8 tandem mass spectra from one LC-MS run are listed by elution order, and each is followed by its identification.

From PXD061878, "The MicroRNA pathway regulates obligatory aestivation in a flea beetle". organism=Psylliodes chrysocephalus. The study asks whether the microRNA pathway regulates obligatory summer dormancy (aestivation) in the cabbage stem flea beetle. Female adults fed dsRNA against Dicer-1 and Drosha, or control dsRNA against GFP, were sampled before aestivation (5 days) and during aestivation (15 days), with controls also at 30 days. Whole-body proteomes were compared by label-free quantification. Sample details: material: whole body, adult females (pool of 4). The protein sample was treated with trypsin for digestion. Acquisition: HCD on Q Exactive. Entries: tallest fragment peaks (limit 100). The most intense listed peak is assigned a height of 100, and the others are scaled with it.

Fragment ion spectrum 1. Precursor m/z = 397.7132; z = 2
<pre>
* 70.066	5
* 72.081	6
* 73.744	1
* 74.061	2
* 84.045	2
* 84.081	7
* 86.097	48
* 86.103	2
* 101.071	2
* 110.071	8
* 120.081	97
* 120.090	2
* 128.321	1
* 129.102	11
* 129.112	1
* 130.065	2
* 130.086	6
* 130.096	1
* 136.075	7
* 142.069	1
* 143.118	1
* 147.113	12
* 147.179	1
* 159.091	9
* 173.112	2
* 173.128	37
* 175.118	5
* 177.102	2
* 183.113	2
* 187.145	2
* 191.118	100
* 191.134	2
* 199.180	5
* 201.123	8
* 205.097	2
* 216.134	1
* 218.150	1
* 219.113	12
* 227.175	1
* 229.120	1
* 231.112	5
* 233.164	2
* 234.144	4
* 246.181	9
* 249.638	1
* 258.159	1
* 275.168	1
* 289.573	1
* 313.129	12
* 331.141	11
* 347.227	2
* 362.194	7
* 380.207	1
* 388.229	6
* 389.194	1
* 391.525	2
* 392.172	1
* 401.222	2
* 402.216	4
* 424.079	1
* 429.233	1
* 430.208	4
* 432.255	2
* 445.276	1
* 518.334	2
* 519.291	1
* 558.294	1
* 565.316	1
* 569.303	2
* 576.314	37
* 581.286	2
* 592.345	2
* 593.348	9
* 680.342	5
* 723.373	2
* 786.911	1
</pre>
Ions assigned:
m/z 72.081: immonium V
m/z 84.081: immonium K-NH3
m/z 120.081: immonium F
m/z 129.102: y1-H2O
m/z 130.086: y1-NH3
m/z 147.113: y1
m/z 159.091: immonium W
m/z 177.102: internal FG-CO
m/z 191.118: a2
m/z 205.097: internal FG
m/z 219.113: b2
m/z 246.181: y2
m/z 313.129: internal GSW-H2O
m/z 331.141: internal GSW
m/z 362.194: y6 2+
m/z 389.194: parent-NH3 2+
m/z 430.208: internal GSWV
m/z 432.255: y3
m/z 519.291: y4
m/z 576.314: y5
Peptide candidates: {"AFGSWVK": "99%"}
Formula: C39H55N9O9
Precursor mass error: -0.5 ppm
Species: Psylliodes chrysocephalus

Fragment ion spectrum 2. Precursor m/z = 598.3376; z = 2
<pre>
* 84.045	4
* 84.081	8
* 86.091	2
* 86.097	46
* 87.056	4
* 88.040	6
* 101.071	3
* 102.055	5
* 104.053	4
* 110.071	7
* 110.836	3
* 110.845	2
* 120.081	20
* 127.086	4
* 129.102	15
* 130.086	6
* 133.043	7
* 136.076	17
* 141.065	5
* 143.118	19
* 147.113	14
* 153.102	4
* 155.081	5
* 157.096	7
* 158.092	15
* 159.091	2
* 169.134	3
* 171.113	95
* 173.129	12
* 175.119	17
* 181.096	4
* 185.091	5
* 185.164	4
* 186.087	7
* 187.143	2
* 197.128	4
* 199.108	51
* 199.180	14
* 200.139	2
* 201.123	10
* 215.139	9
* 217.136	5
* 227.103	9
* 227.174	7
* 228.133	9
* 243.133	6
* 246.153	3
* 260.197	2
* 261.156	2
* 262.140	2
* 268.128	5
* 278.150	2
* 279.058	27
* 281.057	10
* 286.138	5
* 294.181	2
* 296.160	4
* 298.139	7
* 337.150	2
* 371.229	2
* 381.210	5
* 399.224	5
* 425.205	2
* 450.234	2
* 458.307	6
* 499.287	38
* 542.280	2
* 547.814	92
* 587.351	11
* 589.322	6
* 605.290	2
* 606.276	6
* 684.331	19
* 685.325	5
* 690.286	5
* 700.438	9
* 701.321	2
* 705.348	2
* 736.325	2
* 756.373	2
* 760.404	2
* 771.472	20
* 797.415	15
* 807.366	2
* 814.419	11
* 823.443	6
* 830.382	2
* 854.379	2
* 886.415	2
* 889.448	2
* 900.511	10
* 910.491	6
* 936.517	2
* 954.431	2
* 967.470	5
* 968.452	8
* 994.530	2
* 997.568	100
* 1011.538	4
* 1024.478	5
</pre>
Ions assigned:
m/z 84.045: immonium E-H2O
m/z 86.097: immonium L/I
m/z 102.055: immonium E
m/z 158.092: y1-NH3
m/z 171.113: a2
m/z 175.119: y1
m/z 181.096: b2-H2O
m/z 199.108: b2
m/z 215.139: internal IE-CO
m/z 227.103: internal PE
m/z 243.133: internal IE
m/z 246.153: y2
m/z 278.150: b3-H2O
m/z 294.181: y5 2+
m/z 296.160: b3
m/z 298.139: internal PEA
m/z 425.205: b4
m/z 458.307: y4
m/z 499.287: y9 2+
m/z 547.814: y10 2+
m/z 587.351: y5
m/z 700.438: y6
m/z 771.472: y7
m/z 900.511: y8
m/z 997.568: y9
Peptide candidates: {"TPPEAIELVAR": "99%"}
Formula: C53H90N14O17
Precursor mass error: -0.2 ppm
Species: Psylliodes chrysocephalus

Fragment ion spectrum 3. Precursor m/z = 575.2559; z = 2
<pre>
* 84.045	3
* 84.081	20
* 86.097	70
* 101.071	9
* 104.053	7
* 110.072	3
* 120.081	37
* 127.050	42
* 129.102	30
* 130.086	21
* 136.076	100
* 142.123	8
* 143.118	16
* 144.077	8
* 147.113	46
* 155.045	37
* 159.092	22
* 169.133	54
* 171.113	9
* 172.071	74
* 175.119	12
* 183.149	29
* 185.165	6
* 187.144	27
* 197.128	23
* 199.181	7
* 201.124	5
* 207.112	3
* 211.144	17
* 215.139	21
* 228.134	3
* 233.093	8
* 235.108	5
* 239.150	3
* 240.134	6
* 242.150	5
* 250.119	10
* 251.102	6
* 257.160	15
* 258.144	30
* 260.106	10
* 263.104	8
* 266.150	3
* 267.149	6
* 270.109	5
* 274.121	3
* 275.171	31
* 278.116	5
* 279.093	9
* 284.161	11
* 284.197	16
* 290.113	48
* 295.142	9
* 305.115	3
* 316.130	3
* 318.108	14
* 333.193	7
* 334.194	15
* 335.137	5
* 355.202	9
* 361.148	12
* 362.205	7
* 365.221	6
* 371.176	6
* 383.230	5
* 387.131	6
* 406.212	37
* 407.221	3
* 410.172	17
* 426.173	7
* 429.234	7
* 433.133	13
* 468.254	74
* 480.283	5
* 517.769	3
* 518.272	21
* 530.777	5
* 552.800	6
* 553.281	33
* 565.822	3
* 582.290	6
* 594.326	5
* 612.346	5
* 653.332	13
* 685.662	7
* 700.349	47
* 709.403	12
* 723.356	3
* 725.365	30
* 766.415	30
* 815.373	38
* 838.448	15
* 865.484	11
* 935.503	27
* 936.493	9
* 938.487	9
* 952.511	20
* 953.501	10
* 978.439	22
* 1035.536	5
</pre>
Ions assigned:
m/z 84.045: immonium Q-NH3
m/z 84.081: immonium K-NH3
m/z 101.071: immonium Q
m/z 104.053: immonium M
m/z 120.081: immonium F
m/z 129.102: y1-H2O
m/z 130.086: y1-NH3
m/z 136.076: immonium Y
m/z 144.077: a2
m/z 147.113: y1
m/z 155.045: b2-NH3
m/z 172.071: b2
m/z 257.160: y2-H2O
m/z 258.144: y2-NH3
m/z 275.171: y2
m/z 318.108: b3-NH3
m/z 335.137: b3
m/z 406.212: y3
m/z 410.172: internal DFF
m/z 433.133: b4-NH3
m/z 553.281: y4
m/z 700.349: y5
m/z 815.373: y6
m/z 978.439: y7
Peptide candidates: {"GNYDFFMQK": "99%"}
Formula: C53H72N12O15S
Precursor mass error: +1.0 ppm
Species: Psylliodes chrysocephalus

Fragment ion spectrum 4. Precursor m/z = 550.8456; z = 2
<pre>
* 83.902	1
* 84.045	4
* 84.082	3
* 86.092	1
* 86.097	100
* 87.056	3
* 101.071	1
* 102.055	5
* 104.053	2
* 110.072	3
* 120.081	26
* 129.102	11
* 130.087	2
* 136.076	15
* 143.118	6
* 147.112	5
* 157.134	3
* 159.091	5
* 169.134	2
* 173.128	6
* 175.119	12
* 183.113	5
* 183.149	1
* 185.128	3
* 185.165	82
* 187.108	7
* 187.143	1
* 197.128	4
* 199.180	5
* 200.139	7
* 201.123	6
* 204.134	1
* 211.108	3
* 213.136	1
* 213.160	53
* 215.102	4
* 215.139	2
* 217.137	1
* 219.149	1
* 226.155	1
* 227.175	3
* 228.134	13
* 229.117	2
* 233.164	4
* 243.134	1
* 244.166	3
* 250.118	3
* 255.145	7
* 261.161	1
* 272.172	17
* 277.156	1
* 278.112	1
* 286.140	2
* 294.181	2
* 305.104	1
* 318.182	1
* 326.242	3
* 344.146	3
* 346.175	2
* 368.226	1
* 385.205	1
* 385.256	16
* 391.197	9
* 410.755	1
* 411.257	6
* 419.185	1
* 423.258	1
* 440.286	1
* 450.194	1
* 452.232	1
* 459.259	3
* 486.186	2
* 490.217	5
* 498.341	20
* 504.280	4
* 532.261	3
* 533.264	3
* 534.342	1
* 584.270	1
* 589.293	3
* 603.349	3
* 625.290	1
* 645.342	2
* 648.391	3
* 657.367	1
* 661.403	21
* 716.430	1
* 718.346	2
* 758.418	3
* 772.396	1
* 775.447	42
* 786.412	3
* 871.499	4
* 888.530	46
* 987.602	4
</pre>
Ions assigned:
m/z 86.097: immonium L/I
m/z 87.056: immonium N
m/z 136.076: immonium Y
m/z 175.119: y1
m/z 185.165: a2
m/z 199.180: internal LL-CO
m/z 200.139: internal IN-CO
m/z 213.160: b2
m/z 227.175: internal LL
m/z 228.134: internal IN
m/z 250.118: internal NY-CO
m/z 255.145: y2-NH3
m/z 272.172: y2
m/z 277.156: internal YL
m/z 278.112: internal NY
m/z 326.242: b3
m/z 368.226: y3-NH3
m/z 385.256: y3
m/z 391.197: internal INY
m/z 423.258: b4-NH3
m/z 440.286: b4
m/z 498.341: y4
m/z 504.280: internal INYL
m/z 603.349: b5
m/z 661.403: y5
m/z 716.430: b6
m/z 758.418: y6-NH3
m/z 775.447: y6
m/z 871.499: y7-NH3
m/z 888.530: y7
m/z 987.602: y8
Peptide candidates: {"LVINYLLPR": "99%"}
Formula: C53H89N13O12
Precursor mass error: +1.2 ppm
Species: Psylliodes chrysocephalus

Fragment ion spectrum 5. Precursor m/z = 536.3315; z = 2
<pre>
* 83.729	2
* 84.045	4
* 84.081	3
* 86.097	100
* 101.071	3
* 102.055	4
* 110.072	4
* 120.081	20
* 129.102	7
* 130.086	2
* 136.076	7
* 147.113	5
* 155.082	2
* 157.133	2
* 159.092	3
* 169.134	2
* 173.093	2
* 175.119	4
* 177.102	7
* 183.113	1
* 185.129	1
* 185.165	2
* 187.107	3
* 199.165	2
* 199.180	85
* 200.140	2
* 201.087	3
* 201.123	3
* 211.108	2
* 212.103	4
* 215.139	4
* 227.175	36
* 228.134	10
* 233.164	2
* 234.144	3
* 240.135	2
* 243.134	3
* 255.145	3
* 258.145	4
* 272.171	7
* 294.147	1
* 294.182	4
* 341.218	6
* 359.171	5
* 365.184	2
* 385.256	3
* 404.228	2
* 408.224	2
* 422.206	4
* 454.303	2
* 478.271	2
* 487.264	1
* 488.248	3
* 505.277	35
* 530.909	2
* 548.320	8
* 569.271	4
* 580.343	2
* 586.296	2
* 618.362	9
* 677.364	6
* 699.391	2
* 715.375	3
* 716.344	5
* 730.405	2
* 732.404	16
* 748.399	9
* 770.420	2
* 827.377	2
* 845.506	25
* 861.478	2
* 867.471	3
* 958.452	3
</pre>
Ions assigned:
m/z 84.081: immonium K-NH3
m/z 86.097: immonium L/I
m/z 120.081: immonium F
m/z 129.102: y1-H2O
m/z 130.086: y1-NH3
m/z 147.113: y1
m/z 199.180: a2
m/z 200.140: internal IN-CO
m/z 212.103: internal PN
m/z 227.175: b2
m/z 228.134: internal IN
m/z 294.182: y2
m/z 341.218: internal IIN
m/z 359.171: internal PNF
m/z 408.224: y3
m/z 454.303: b4
m/z 487.264: y4-H2O
m/z 488.248: y4-NH3
m/z 505.277: y4
m/z 618.362: y5
m/z 715.375: y6-NH3
m/z 732.404: y6
Peptide candidates: {"LIINLPNFK": "99%"}
Formula: C52H86N12O12
Precursor mass error: -0.3 ppm
Species: Psylliodes chrysocephalus
Probable second peptide in the scan: ILEFFGMSK/2 at m/z 536.28, with y2 234.144, y3 365.184, y4 422.206, y5 569.271, y6 716.344

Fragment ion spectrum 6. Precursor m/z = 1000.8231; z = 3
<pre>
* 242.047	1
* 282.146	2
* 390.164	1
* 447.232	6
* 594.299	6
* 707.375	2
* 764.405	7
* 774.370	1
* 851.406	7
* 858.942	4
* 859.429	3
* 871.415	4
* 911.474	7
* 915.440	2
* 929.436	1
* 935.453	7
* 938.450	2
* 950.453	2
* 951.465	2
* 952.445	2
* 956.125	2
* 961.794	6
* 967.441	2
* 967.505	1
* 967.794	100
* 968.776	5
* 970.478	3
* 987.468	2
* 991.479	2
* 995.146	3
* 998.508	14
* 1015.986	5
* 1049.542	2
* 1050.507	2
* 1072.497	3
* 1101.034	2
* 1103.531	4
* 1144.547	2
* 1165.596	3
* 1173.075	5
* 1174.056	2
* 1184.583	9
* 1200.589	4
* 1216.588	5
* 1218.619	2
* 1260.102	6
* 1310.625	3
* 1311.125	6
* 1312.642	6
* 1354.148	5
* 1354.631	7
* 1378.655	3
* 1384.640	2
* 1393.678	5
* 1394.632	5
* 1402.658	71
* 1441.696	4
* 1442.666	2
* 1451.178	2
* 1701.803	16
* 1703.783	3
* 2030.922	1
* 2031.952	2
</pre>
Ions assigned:
m/z 282.146: internal PPS
m/z 390.164: internal PYE
m/z 447.232: y5
m/z 594.299: y6
m/z 707.375: y7
m/z 764.405: y8
m/z 851.406: y15 2+
m/z 911.474: y9
m/z 915.440: y16 2+
m/z 935.453: y28 3+
m/z 950.453: y17-NH3 2+
m/z 967.794: y29 3+
m/z 970.478: b11
m/z 987.468: y18 2+
m/z 995.146: parent-NH3 3+
m/z 998.508: y10
m/z 1015.986: y19 2+
m/z 1101.034: y21 2+
m/z 1144.547: y22 2+
m/z 1173.075: y23 2+
m/z 1184.583: y11
m/z 1216.588: y24 2+
m/z 1260.102: y25 2+
m/z 1310.625: y26 2+
m/z 1311.125: y26 2+ isotope
m/z 1312.642: y12
m/z 1354.148: y27 2+
m/z 1393.678: y28-H2O 2+
m/z 1402.658: y28 2+
m/z 1441.696: y13
m/z 1442.666: y29-NH3 2+
m/z 1451.178: y29 2+
m/z 1701.803: y15
Peptide candidates: {"VPPSTSSGSGIGGSKPYEQWSFGLFGGTGR": "99%"}
Formula: C134H198N36O43
Precursor mass error: +2.0 ppm
Species: Psylliodes chrysocephalus

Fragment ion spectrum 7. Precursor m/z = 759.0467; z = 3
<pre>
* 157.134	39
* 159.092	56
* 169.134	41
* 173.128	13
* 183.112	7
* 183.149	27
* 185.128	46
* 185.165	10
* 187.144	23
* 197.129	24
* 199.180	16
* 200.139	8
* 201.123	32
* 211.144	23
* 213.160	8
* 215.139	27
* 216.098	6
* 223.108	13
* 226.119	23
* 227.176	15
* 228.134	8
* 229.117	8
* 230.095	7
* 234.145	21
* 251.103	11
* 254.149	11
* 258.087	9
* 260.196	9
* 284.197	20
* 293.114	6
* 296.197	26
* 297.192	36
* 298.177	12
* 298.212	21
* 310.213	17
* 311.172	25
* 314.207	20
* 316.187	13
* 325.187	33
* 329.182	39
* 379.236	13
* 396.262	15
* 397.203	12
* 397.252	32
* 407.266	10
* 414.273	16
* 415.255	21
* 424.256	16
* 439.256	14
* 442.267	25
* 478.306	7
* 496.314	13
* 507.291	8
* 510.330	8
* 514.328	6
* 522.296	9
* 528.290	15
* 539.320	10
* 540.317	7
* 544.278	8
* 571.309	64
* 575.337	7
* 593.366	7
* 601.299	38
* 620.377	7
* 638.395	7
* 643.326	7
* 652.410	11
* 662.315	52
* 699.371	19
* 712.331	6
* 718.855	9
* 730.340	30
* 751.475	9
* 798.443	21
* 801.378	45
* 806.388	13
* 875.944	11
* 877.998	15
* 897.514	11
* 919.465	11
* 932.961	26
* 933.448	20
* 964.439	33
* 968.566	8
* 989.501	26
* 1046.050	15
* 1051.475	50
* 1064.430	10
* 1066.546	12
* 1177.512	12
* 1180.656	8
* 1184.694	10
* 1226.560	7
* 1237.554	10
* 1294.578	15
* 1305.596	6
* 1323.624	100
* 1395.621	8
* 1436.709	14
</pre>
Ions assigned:
m/z 159.092: immonium W
m/z 187.144: a2
m/z 197.129: b2-H2O
m/z 215.139: b2
m/z 234.145: y2
m/z 310.213: internal PIV
m/z 311.172: b3-H2O
m/z 325.187: internal NLP
m/z 329.182: b3
m/z 414.273: a4
m/z 424.256: b4-H2O
m/z 439.256: internal PIVE
m/z 442.267: b4
m/z 522.296: b5-NH3
m/z 539.320: b5
m/z 544.278: y4
m/z 601.299: y5
m/z 652.410: b6
m/z 712.331: y6-H2O
m/z 730.340: y6
m/z 751.475: b7
m/z 801.378: y7
m/z 964.439: y8
m/z 1051.475: y9
m/z 1237.554: y10
m/z 1294.578: y11
m/z 1395.621: y12
Peptide candidates: {"ITNLPIVETGWSYAEGFYSK": "99%"}
Formula: C107H155N23O32
Precursor mass error: -1.1 ppm
Species: Psylliodes chrysocephalus

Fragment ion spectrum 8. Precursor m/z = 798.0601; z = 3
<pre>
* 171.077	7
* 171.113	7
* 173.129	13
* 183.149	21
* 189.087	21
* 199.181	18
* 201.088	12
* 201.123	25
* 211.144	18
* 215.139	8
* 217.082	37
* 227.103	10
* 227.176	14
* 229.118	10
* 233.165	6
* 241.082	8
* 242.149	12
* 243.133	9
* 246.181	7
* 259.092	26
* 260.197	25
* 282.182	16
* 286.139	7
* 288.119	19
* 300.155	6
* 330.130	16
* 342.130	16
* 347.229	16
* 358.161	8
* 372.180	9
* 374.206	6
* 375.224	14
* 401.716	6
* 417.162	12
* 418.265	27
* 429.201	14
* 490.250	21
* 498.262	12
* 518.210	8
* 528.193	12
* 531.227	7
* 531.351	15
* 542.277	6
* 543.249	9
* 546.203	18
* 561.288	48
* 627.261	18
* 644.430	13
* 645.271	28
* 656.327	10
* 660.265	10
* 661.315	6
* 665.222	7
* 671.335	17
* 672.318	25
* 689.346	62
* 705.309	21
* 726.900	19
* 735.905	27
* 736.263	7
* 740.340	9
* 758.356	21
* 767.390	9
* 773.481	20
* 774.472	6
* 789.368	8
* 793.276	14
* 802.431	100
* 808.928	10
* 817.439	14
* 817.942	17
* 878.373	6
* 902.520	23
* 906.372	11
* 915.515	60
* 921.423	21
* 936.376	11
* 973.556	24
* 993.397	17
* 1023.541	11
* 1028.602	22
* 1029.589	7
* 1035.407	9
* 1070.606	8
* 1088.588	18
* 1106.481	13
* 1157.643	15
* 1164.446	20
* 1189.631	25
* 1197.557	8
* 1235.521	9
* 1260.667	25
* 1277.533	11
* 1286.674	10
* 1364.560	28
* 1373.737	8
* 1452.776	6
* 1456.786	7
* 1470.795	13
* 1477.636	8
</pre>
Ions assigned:
m/z 173.129: a2
m/z 201.123: b2
m/z 242.149: internal AGL
m/z 260.197: y2
m/z 300.155: internal GLE
m/z 342.130: internal PED
m/z 375.224: y3
m/z 401.716: y7 2+
m/z 429.201: internal GLEE
m/z 490.250: y4
m/z 561.288: y5
m/z 665.222: internal PEDYC[+57.0215]
m/z 671.335: y6-H2O
m/z 672.318: y6-NH3
m/z 689.346: y6
m/z 705.309: b6
m/z 736.263: internal PEDYC[+57.0215]A
m/z 802.431: y7
m/z 915.515: y8
m/z 936.376: b8
m/z 993.397: b9
m/z 1028.602: y9
m/z 1106.481: b10
m/z 1157.643: y10
m/z 1235.521: b11
m/z 1286.674: y11
m/z 1364.560: b12
m/z 1456.786: y13
Peptide candidates: {"ISPEDYC[+57.0215]AGLEELLLQADDLK": "99%"}
Formula: C104H166N24O38S
Precursor mass error: +2.9 ppm
Species: Psylliodes chrysocephalus